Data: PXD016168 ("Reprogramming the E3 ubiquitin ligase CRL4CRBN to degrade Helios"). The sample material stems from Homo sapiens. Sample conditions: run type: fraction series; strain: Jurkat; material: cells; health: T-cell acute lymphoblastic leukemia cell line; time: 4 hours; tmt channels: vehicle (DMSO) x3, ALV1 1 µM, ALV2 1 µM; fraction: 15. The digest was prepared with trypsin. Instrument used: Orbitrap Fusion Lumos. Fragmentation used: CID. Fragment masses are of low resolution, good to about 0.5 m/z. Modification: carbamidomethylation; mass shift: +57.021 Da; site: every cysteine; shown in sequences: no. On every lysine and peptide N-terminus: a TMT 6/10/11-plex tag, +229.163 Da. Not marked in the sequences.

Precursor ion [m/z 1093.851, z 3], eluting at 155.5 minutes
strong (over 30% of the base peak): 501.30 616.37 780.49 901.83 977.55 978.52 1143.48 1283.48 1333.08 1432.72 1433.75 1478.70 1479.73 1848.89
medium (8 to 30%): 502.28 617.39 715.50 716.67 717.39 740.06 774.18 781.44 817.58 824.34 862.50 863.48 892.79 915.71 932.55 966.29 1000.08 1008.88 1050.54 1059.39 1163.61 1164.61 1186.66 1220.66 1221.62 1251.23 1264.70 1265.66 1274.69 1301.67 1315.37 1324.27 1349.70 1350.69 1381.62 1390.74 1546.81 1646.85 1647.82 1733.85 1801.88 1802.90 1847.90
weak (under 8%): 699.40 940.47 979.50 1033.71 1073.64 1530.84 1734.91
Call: SQM[Oxidation]STPTLEEEPASNPATWDFVDPTQR 99%
Molecular formula: C138[13C]4H216N35[15N]O51S
Backbone bonds with an ion: 14 of 26
Organism: Homo sapiens
Order taken from the database: S1-T5, P6-E9, P12-A13, P16-A17, P24-R27
Ions assigned: 501.30 is y4 | 502.28 is y4 iso1 | 616.37 is y5 | 617.39 is y5 iso1 | 715.50 is y6 | 740.06 is b11++ | 774.18 is y13++ | 780.49 is b5 | 781.44 is b5 iso1 | 817.58 is y14++ | 824.34 is b13++ | 862.50 is y7 | 863.48 is y7 iso1 | 901.83 is y16++ | 915.71 is b15-H2O++ | 966.29 is y17++ | 977.55 is y8 | 1008.88 is b17++ | 1059.39 is b18++ | 1073.64 is b8-H2O | 1163.61 is y9 | 1164.61 is y9 iso1 | 1220.66 is b9 | 1221.62 is b9 iso1 | 1264.70 is y10 | 1265.66 is y10 iso1 | 1283.48 is b21++ | 1333.08 is b22++ | 1349.70 is b10 | 1350.69 is b10 iso1 | 1432.72 is y12 | 1433.75 is y12 iso1 | 1478.70 is b11 | 1479.73 is b11 iso1 | 1546.81 is y13 | 1646.85 is b13 | 1647.82 is b13 iso1 | 1733.85 is b14 | 1734.91 is b14 iso1 | 1801.88 is y16 | 1847.90 is b15 | 1848.89 is b15 iso1